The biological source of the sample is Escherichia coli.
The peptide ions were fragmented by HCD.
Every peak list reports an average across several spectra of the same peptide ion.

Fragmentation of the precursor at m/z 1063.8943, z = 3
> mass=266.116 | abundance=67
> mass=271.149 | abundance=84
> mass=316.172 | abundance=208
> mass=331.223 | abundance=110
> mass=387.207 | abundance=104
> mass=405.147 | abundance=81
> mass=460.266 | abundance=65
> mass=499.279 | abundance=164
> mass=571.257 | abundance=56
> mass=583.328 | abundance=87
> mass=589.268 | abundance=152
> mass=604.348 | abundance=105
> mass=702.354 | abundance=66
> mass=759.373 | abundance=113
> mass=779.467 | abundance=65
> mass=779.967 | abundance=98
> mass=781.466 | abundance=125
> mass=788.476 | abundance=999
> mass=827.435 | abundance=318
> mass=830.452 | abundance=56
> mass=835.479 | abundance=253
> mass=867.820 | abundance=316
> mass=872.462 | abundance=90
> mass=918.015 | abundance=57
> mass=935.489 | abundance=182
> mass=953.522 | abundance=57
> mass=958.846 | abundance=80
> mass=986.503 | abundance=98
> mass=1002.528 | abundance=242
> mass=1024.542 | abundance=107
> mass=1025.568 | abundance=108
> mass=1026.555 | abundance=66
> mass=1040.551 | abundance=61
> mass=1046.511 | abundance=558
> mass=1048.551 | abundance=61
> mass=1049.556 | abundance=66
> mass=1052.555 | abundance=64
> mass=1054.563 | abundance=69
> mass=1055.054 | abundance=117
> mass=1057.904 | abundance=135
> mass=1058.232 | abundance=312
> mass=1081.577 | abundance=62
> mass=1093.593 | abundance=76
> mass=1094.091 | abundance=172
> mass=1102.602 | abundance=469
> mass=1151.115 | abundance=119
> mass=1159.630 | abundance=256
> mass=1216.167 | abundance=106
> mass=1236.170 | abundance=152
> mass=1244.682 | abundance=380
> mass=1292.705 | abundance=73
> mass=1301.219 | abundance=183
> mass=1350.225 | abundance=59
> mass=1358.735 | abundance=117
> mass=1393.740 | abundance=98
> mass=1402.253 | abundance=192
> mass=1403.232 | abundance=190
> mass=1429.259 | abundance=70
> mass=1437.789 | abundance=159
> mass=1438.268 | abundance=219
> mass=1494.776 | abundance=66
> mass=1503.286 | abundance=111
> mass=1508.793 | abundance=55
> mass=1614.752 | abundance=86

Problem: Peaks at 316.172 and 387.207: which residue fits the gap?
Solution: Difference 71.035, in line with alanine (A) (residue mass 71.037).

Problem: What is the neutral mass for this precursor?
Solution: 3188.661 Da. Working: subtract the proton mass 1.00728 from the m/z, then multiply by 3.

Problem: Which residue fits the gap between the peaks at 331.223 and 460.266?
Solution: Gap: 129.043 | Match: glutamate (E) | Residue mass: 129.043

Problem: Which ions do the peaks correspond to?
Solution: 331.223 y2 +RR, 460.266 y3 +E, 499.279 y8^2, 604.348 y10^2 +PL, 788.476 y13^2 +IRV, 918.015 y16^2 +GSD, 1102.602 y20^2, 1159.630 y21^2 +N, 1216.167 y22^2 +L, 1244.682 y23^2 +G, 1358.735 y25^2 +DL, 1402.253 y26^2 +S, 958.846 y27^3 +A, 1503.286 y28^2 +M, 1002.528 y28^3, 316.172 b3 +AIM, 387.207 b4 +A, 589.268 b6 +SD, 702.354 b7 +L, 759.373 b8 +G, 872.462 b9 +L, 986.503 b10 +N, 1614.752 b17, 779.467 y13-H2O^2, 779.967 y13-NH3^2, 1094.091 y20-NH3^2, 1151.115 y21-NH3^2, 1236.170 y23-NH3^2, 1350.225 y25-NH3^2, 1393.740 y26-NH3^2, 1429.259 y27-NH3^2, 1494.776 y28-NH3^2, 571.257 b6-H2O, 1057.904 p-H2O^3, 1058.232 p-NH3^3, 405.147 internal MASD

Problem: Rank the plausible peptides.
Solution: AIMASDLGLNPNSAGSDIRVPLPPLTEERR
Confidence: 99%